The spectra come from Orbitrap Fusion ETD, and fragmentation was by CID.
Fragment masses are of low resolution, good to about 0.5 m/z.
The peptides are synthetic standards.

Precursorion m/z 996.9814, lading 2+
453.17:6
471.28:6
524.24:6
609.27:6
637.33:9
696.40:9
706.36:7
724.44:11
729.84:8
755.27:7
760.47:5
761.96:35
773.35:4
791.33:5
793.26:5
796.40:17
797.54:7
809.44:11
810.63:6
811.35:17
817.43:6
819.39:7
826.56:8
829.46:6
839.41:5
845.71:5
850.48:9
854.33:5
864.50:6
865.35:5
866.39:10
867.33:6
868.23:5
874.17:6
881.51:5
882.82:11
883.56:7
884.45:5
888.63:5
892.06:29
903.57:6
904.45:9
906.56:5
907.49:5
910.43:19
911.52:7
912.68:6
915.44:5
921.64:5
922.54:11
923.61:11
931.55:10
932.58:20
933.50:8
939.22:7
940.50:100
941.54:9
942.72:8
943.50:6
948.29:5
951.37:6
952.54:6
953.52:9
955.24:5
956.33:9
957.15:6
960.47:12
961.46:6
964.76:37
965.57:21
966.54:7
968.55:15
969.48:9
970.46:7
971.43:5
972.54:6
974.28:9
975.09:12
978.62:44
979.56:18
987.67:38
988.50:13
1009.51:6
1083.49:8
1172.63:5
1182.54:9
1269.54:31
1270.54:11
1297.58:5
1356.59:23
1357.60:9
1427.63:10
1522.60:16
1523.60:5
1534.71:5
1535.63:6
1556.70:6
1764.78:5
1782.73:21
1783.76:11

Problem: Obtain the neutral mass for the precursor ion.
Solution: 1991.948 Da = 2 × (m/z − 1.00728).

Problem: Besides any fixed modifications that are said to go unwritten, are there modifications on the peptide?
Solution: No, none.

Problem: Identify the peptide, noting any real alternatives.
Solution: LPPEEASPYVVDHGESGPL (near certain, 99%)

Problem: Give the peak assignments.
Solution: 940.50 -> y18++ | 987.67 -> precursor-H2O++ | 1269.54 -> y12+ | 892.06 -> y17++ | 1356.59 -> y13+ | 1782.73 -> y17+ | 910.43 -> y9+ | 811.35 -> y8+ | 724.44 -> b7+ | 882.82 -> b17++ or y17-H2O++ | 1783.76 -> y17+ isotope | 1270.54 -> y12+ isotope | 931.55 -> b18++ or y18-H2O++ | 1427.63 -> y14+ | 1182.54 -> b11+ | 696.40 -> y7+ | 1357.60 -> y13+ isotope | 637.33 -> b6+ | 1083.49 -> b10+ | 911.52 -> y9+ isotope | 706.36 -> b7-H2O+ | 1556.70 -> y15+ | 1009.51 -> y10+ | 609.27 -> a6+ | 1172.63 -> y11+ | 1297.58 -> b12+

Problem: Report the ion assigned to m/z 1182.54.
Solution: The annotation at m/z 1182.54 is b11+, which stands for the first 11 residues (LPPEEASPYVV), charge 1+.

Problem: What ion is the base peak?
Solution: The identity of the m/z 940.50 peak is y18++: the last 18 residues (PPEEASPYVVDHGESGPL), charge 2+.